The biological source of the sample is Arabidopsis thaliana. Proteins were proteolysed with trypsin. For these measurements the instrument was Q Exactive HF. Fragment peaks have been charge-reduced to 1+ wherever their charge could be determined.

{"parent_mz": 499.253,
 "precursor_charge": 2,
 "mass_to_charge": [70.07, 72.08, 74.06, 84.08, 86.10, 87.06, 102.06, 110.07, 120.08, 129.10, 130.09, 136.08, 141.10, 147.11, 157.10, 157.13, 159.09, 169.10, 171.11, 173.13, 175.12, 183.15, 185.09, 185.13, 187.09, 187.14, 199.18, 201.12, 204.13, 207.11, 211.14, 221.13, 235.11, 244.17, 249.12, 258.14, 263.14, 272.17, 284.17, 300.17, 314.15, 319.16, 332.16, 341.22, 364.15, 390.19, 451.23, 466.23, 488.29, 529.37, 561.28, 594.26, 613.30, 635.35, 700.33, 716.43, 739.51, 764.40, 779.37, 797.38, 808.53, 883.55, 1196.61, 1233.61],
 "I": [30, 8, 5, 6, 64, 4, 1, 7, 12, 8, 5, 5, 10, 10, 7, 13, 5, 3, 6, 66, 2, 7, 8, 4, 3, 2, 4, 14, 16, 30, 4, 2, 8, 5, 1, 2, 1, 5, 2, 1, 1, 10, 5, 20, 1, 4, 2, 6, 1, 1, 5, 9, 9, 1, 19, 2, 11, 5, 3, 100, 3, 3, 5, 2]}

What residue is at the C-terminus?
K, that is, lysine.

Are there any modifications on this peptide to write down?
Yes - deamidation on N7.

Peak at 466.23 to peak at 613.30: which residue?
The distance between the peaks is 147.07, which fits the residue mass of phenylalanine (F), 147.07.

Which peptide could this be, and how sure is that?
SLPSFFN[Deamidated]GK (prob. 99%)

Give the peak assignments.
immonium P 70.07
immonium K-NH3 84.08
immonium L/I 86.10
immonium F 120.08
y1-H2O 129.10
y1-NH3 130.09
y1 147.11
internal PS-CO 157.10
a2 173.13
internal LP-CO 183.15
internal PS 185.09
b2 201.12
y2 204.13
internal SF-CO 207.11
internal LP 211.14
internal SF 235.11
internal PSF-H2O 314.15
y3 319.16
internal PSF 332.16
y7-H2O²⁺ 390.19
y4 466.23
internal PSFFN[Deamidated] 594.26
y5 613.30
y6 700.33
y7-H2O 779.37
y7 797.38

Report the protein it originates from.
SWI/SNF complex subunit SWI3D (SWI3D, Q8VY05), residues 166 to 174 (shared; other genes: 1).

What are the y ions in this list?
y1, y2, y3, y4, y5, y6 and y7.

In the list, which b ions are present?
b2.

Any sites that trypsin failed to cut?
Count: 0.